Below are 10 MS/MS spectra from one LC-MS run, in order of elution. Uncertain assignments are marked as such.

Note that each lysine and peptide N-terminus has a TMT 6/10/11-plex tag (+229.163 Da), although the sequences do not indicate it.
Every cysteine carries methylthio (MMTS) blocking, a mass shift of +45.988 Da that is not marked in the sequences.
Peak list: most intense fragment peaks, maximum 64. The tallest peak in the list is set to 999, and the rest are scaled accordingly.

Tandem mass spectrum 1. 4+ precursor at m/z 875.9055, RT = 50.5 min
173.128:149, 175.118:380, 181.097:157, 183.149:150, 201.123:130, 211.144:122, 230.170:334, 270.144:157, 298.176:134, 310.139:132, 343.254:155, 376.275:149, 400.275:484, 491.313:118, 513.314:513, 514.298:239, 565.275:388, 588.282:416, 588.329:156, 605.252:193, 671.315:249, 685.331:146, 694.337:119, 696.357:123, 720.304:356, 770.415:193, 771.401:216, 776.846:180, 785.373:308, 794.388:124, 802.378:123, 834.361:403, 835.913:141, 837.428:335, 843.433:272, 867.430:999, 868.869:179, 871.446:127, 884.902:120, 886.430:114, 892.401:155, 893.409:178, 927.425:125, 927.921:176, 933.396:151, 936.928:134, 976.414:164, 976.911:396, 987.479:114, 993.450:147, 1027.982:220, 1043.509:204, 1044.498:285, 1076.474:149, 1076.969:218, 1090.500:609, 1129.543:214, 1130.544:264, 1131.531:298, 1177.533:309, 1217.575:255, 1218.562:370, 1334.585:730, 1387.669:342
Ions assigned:
* 175.118 = y1 +R
* 513.314 = y4 +PLQ
* 770.415 = y6 +QE
* 1043.509 = y9 +GTD
* 1130.544 = y10 +S
* 1217.575 = y11 +S
* 588.282 = b4
* 720.304 = b11(2+)
* 776.846 = b12(2+) +L
* 834.361 = b13(2+) +D
* 867.430 = y7-H2O
* 671.315 = b5-H2O
* 1129.543 = b9-H3PO4
* 565.275 = b9-H3PO4(2+)
* 605.252 = b9-H2O(2+)
* 785.373 = b13-H3PO4(2+)
* 868.869 = b14-H2O(2+)
* 933.396 = b15-NH3(2+)
* 976.414 = b16-H2O(2+)
* 976.911 = b16-NH3(2+)
* 1076.474 = b18-H2O(2+)
* 1076.969 = b18-NH3(2+)
* 173.128 = SL-CO internal
* 183.149 = PL-CO internal
* 201.123 = SL internal
* 211.144 = PL internal
* 230.170 = intact tag
Matches:
#1 GDADTRTNS(ph)PDLDSQSLSLSSGTDQEPLQR as its M+1 isotope (less likely, 35%)
#2 GDADTRT(ph)NSPDLDSQSLSLSSGTDQ(deam)EPLQR (less likely, 25%)
#3 GDADTRT(ph)NSPDLDSQ(deam)SLSLSSGTDQEPLQR (less likely, 10%)
#4 GDADTRT(ph)NSPDLDSQSLSLSSGTDQEPLQ(deam)R (less likely, 10%)

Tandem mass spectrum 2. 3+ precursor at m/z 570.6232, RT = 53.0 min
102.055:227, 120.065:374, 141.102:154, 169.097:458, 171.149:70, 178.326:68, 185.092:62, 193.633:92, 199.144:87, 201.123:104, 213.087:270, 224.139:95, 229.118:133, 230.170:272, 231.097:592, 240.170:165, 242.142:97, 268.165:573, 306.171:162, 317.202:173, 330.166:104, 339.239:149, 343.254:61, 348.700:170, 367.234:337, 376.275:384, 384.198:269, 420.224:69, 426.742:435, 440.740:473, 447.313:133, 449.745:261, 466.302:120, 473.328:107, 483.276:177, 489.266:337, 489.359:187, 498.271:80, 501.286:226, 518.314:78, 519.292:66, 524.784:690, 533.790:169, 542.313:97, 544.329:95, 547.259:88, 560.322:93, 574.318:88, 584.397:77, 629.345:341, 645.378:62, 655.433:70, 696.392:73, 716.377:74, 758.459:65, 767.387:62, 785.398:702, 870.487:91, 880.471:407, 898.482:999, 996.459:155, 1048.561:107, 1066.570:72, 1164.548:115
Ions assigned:
* 120.065 = y1 +T
* 317.202 = b1 +S
* 501.286 = b3 +PS
* 629.345 = b4 +Q
* 716.377 = b5 +S
* 996.459 = b7 +S(ph)L
* 1164.548 = b9 +PA
* 102.055 = y1-H2O
* 231.097 = y2-H2O
* 330.166 = y3-H2O
* 696.392 = y7-H2O
* 483.276 = b3-H2O
* 785.398 = b6-H3PO4
* 898.482 = b7-H3PO4
* 1066.570 = b9-H3PO4
* 268.165 = PAV internal
* 367.234 = PAVV internal
* 466.302 = PAVVV internal
* 230.170 = intact tag
Matches:
#1 SPSQSS(ph)LPAVVVET (highly likely, 90%)
#2 SPSQS(ph)SLPAVVVET (less likely, 10%)
Too few site-determining ions to place the modification firmly.

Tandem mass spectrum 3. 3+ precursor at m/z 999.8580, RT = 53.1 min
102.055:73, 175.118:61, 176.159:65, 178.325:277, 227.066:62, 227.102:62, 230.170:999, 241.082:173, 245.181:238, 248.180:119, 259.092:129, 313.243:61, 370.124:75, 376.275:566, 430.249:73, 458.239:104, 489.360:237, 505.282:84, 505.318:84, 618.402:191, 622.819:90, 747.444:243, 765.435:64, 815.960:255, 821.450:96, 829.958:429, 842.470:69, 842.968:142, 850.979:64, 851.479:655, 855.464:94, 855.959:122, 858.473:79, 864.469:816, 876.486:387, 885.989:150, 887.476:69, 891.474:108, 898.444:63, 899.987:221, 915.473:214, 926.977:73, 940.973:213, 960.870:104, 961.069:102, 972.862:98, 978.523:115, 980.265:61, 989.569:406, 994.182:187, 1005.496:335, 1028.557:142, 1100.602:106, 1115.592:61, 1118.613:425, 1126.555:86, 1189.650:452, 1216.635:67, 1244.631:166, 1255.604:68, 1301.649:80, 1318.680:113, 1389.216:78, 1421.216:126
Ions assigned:
* 376.275 = y1 +K
* 489.360 = y2 +L
* 245.181 = y2(2+)
* 618.402 = y3 +E
* 747.444 = y4 +E
* 876.486 = y5 +E
* 989.569 = y6 +L
* 1118.613 = y7 +E
* 1189.650 = y8 +A
* 430.249 = b2 +AE
* 915.473 = b6
* 458.239 = b6(2+)
* 1028.557 = b7 +L
* 1115.592 = b8 +S
* 1244.631 = b9 +E
* 622.819 = b9(2+)
* 1301.649 = b10 +G
* 829.958 = b11(2+) +K
* 858.473 = y5-H2O
* 1100.602 = y7-H2O
* 898.444 = b6-NH3
* 821.450 = b11-NH3(2+)
* 887.476 = a6
* 1216.635 = a9
* 241.082 = EE-H2O internal
* 259.092 = EE internal
* 102.055 = imm E
* 230.170 = intact tag
Matches:
#1 AEERAELSEGKCAELEEELK as its M+1 isotope (almost certain, 99%)

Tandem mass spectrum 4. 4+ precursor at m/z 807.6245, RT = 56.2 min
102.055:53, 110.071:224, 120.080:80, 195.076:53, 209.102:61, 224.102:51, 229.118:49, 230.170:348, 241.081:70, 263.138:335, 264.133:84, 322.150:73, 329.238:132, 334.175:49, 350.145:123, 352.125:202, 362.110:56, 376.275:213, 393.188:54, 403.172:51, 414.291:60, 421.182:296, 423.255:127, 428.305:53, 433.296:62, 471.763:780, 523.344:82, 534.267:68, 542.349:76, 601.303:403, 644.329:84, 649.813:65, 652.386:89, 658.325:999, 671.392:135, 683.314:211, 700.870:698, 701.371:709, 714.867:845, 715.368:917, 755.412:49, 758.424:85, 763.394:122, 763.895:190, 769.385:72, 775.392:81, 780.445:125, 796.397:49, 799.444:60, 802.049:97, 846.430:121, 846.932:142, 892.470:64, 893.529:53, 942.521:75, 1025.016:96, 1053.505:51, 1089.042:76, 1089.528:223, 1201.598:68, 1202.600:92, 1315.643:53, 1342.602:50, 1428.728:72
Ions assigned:
* 263.138 = y2 +PF
* 334.175 = y3 +A
* 683.314 = y6 +PDH
* 796.397 = y7 +L
* 329.238 = b1 +V
* 428.305 = b2 +V
* 542.349 = b4 +GG
* 942.521 = b7 +REN(deam)
* 471.763 = b7(2+)
* 846.430 = b15-H3PO4(2+)
* 102.055 = imm E
* 110.071 = imm H
* 120.080 = imm F
* 230.170 = intact tag
* 846.932 = b15-H3PO4(2+) M+1
Matches:
#1 VVGGREN(deam)GS(ph)DNLPPSPGSGDQTLPDHAPF (more likely than not, 80%)

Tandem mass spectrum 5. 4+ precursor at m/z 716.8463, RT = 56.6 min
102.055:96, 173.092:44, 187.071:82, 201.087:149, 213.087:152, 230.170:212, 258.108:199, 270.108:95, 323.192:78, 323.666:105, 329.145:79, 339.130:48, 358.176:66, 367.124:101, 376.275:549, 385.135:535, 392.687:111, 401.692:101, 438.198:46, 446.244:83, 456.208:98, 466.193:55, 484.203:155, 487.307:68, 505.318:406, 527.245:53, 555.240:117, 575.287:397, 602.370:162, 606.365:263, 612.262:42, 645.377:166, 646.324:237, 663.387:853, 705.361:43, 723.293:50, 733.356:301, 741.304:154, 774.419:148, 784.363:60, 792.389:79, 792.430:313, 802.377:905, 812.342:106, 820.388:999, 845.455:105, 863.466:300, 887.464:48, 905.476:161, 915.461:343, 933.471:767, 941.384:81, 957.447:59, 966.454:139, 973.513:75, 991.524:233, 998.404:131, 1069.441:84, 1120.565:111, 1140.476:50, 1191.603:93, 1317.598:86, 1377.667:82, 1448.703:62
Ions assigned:
* 376.275 = y1 +K
* 505.318 = y2 +E
* 606.365 = y3 +T
* 663.387 = y4 +G
* 792.430 = y5 +E
* 863.466 = y6 +A
* 991.524 = y8 +GA
* 1120.565 = y9 +E
* 1191.603 = y10 +A
* 1377.667 = y12 +GE
* 1448.703 = y13 +A
* 966.454 = y18(2+)
* 446.244 = b2 +SE
* 575.287 = b3 +E
* 646.324 = b4 +A
* 733.356 = b5 +S
* 820.388 = b6 +S
* 933.471 = b7 +L
* 1317.598 = b11
* 487.307 = y2-H2O
* 645.377 = y4-H2O
* 323.192 = y4-H2O(2+)
* 774.419 = y5-H2O
* 845.455 = y6-H2O
* 973.513 = y8-H2O
* 957.447 = y18-H2O(2+)
* 802.377 = b6-H2O
* 915.461 = b7-H2O
* 705.361 = a5
* 792.389 = a6
* 905.476 = a7
* 173.092 = EA-CO internal
* 187.071 = GE internal
* 201.087 = EA internal
* 213.087 = PN(deam) internal
* 258.108 = AGE internal
* 270.108 = PN(deam)G internal
* 329.145 = AGEA internal
* 385.135 = PN(deam)GD internal
* 484.203 = PN(deam)GDV internal
* 555.240 = PN(deam)GDVA internal
* 102.055 = imm E
* 230.170 = intact tag
Matches:
#1 SEEASSLPN(deam)GDVAGEAEGAAEGTEK (highly likely, 95%)

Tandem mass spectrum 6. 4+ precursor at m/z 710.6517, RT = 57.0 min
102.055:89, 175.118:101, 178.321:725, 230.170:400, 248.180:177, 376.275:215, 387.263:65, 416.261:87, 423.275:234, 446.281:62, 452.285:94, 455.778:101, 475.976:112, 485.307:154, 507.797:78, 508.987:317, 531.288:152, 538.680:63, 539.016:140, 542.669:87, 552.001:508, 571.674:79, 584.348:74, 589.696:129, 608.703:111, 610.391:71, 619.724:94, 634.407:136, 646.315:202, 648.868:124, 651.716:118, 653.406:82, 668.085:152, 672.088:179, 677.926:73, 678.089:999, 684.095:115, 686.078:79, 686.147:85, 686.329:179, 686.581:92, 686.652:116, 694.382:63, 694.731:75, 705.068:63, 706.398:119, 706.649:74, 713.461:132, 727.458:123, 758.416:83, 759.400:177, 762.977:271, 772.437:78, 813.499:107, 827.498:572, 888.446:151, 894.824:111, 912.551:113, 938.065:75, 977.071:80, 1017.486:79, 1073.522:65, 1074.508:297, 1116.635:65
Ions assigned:
* 175.118 = y1 +R
* 416.261 = y3 +LQ
* 531.288 = y4 +N(deam)
* 646.315 = y5 +D
* 759.400 = y6 +I
* 1073.522 = y9 +GEQ
* 634.407 = b5(2+)
* 423.275 = b5(3+)
* 677.926 = b6(2+) +S
* 452.285 = b6(3+)
* 727.458 = b7(2+) +V
* 485.307 = b7(3+)
* 762.977 = b8(2+) +A
* 508.987 = b8(3+)
* 827.498 = b9(2+) +E
* 552.001 = b9(3+)
* 589.696 = b10(3+) +L
* 912.551 = b11(2+) +G
* 608.703 = b11(3+)
* 977.071 = b12(2+) +E
* 651.716 = b12(3+)
* 706.398 = precursor-NH3(4+)
* 102.055 = imm E
* 230.170 = intact tag
* 706.649 = precursor-NH3(4+) M+1
Matches:
#1 KKHADSVAELGEQIDN(deam)LQR (highly likely, 90%)
#2 KKHADSVAELGEQIDNLQ(deam)R (less likely, 10%)
Too few site-determining ions to place the modification firmly.

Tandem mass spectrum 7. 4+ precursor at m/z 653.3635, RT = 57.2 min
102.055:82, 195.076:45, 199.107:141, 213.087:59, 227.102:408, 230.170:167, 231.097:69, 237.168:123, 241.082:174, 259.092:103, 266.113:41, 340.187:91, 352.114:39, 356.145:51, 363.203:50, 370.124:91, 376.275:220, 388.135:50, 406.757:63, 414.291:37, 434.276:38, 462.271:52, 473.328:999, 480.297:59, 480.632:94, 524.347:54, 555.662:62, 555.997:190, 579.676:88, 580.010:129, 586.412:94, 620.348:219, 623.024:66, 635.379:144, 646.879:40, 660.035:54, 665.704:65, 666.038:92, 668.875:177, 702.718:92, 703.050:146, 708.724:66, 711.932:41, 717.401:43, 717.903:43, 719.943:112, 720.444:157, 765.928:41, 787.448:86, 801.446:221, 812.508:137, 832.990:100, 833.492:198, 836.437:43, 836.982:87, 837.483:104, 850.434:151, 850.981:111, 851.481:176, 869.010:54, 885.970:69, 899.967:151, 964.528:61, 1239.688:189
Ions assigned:
* 376.275 = y1 +K
* 473.328 = y2 +P
* 237.168 = y2(2+)
* 586.412 = y3 +I
* 812.508 = y5 +PE
* 406.757 = y5(2+)
* 414.291 = b2 +AI
* 850.434 = b13(2+)
* 899.967 = b14(2+) +V
* 1239.688 = b9-H3PO4
* 620.348 = b9-H3PO4(2+)
* 668.875 = b10-H3PO4(2+)
* 717.401 = b11-H3PO4(2+)
* 765.928 = b12-H3PO4(2+)
* 801.446 = b13-H3PO4(2+)
* 850.981 = b14-H3PO4(2+)
* 340.187 = PEI internal
* 363.203 = PPPA internal
* 462.271 = PPPAV internal
* 102.055 = imm E
* 230.170 = intact tag
* 717.903 = b11-H3PO4(2+) M+1
* 851.481 = b14-H3PO4(2+) M+1
Matches:
#1 AIITQREES(ph)PPPAVPEIPK (more likely than not, 75%)
#2 AIIT(ph)QREESPPPAVPEIPK (less likely, 20%)
Too few site-determining ions to place the modification firmly.

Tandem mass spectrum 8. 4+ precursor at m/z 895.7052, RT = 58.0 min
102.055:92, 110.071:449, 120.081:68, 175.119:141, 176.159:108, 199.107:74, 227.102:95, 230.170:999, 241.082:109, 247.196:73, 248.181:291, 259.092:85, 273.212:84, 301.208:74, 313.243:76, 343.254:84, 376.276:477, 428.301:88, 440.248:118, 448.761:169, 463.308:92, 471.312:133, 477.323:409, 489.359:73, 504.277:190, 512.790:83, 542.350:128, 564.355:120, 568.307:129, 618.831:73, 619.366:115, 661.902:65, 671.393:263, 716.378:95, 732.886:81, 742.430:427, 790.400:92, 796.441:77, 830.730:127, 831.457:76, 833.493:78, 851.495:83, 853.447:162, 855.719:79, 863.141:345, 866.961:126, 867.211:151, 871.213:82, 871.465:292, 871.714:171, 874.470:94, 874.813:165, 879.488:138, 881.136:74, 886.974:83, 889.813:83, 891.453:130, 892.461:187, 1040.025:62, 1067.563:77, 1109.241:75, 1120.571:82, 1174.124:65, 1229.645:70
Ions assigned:
* 376.276 = y1 +K
* 463.308 = y2 +S
* 301.208 = b1 +A
* 542.350 = b3 +LQ
* 671.393 = b4 +E
* 742.430 = b5 +A
* 879.488 = b6 +H
* 440.248 = b6(2+)
* 504.277 = b7(2+) +Q
* 568.307 = b8(2+) +Q
* 618.831 = b9(2+) +T
* 732.886 = b11(2+) +LD
* 790.400 = b12(2+) +D
* 273.212 = a1
* 851.495 = a6
* 102.055 = imm E
* 110.071 = imm H
* 230.170 = intact tag
Matches:
#1 ALQEAHQQTLDDLQAEEDKVN(deam)S(ph)LSK as its M+1 isotope (about even, 40%)
#2 ALQEAHQQTLDDLQAEEDKVNS(ph)LSK as its M+2 isotope (less likely, 30%)
#3 ALQEAHQQTLDDLQ(deam)AEEDKVNS(ph)LSK as its M+1 isotope (less likely, 20%)
Either deamidation, or the instrument picked a heavier isotope.

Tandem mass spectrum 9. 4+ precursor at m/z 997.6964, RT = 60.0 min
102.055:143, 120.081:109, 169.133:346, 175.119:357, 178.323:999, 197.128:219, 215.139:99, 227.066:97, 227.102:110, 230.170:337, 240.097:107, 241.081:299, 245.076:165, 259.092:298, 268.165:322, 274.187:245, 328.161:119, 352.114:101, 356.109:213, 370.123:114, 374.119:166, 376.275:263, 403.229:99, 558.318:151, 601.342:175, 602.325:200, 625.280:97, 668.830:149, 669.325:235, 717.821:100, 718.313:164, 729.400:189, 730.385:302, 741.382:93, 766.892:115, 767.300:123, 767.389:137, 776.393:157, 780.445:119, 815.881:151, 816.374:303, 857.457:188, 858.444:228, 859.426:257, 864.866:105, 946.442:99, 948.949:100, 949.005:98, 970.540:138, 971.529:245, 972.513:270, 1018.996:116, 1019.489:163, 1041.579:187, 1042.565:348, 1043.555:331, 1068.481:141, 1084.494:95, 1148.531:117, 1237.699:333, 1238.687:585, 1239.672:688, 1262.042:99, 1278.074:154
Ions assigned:
* 175.119 = y1 +R
* 274.187 = y2 +V
* 601.342 = y5 +AQQ
* 729.400 = y6 +Q
* 857.457 = y7 +Q
* 970.540 = y8 +L
* 1041.579 = y9 +A
* 1237.699 = y11 +PV
* 558.318 = b3 +RGN(deam)
* 767.300 = b12(2+)
* 741.382 = b5-H3PO4
* 625.280 = b10-H3PO4(2+)
* 718.313 = b12-H3PO4(2+)
* 946.442 = b16-H3PO4(2+)
* 1068.481 = b18-H3PO4(2+)
* 1262.042 = b21-H3PO4(2+)
* 268.165 = PVA internal
* 328.161 = QQA internal
* 356.109 = EED-H2O internal
* 374.119 = EED internal
* 102.055 = imm E
* 230.170 = intact tag
Matches:
#1 RGN(deam)NS(ph)AVGS(ph)NADLTIEEDEEEEPVALQQAQQVR as its M+1 isotope (more likely than not, 80%)
#2 RGNN(deam)S(ph)AVGS(ph)NADLTIEEDEEEEPVALQQAQQVR as its M+1 isotope (less likely, 5%)

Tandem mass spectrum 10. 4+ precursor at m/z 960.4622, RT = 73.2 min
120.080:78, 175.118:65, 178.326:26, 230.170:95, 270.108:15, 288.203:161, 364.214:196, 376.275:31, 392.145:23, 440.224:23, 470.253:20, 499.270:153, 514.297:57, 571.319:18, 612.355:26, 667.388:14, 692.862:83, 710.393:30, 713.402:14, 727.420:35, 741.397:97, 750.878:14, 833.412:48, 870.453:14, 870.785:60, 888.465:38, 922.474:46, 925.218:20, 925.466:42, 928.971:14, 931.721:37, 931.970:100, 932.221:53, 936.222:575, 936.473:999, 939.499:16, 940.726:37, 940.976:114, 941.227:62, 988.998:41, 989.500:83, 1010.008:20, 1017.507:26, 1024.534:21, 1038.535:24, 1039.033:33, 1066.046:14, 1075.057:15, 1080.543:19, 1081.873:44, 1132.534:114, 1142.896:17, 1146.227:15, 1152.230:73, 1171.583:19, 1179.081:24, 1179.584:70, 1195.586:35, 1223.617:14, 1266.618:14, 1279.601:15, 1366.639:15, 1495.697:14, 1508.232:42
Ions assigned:
* 175.118 = y1 +R
* 288.203 = y2 +L
* 514.297 = y4 +PE
* 727.420 = y6 +GR
* 364.214 = y6(2+)
* 939.499 = y8 +PD
* 470.253 = y8(2+)
* 692.862 = y13(2+)
* 499.270 = b3 +PGD
* 612.355 = b4 +L
* 741.397 = b5 +E
* 888.465 = b6 +F
* 1017.507 = b7 +E
* 1132.534 = b8 +D
* 1279.601 = b9 +F
* 1366.639 = b10 +S
* 988.998 = b15(2+)
* 1038.535 = b16(2+) +V
* 710.393 = y6-NH3
* 922.474 = y8-NH3
* 1080.543 = y10-NH3
* 833.412 = y16-H3PO4(2+)
* 870.453 = b6-H2O
* 1179.081 = b19-H3PO4(2+)
* 713.402 = a5
* 270.108 = PDG internal
* 392.145 = FED internal
* 440.224 = GRPE internal
* 120.080 = imm F
* 230.170 = intact tag
* 989.500 = b15(2+) M+1
* 1039.033 = b16(2+) M+1
Matches:
#1 PGDLEFEDFSQVINRVPS(ph)DSSLGTPDGRPELR (highly likely, 95%)

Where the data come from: The sample is from Mus musculus. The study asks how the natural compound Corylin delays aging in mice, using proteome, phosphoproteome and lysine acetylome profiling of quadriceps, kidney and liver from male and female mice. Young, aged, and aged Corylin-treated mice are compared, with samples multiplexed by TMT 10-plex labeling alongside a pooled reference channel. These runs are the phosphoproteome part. Conditions of this sample: strain: C57BL/6J; material: quadriceps muscle; extract: TiO2 phosphopeptide enrichment (acetyl-lysine flow-through); sex: female; mixed groups: young, aged, aged + Corylin, pooled reference. Peptides were produced with trypsin as the protease. Mass spectrometer used: Orbitrap Fusion Lumos.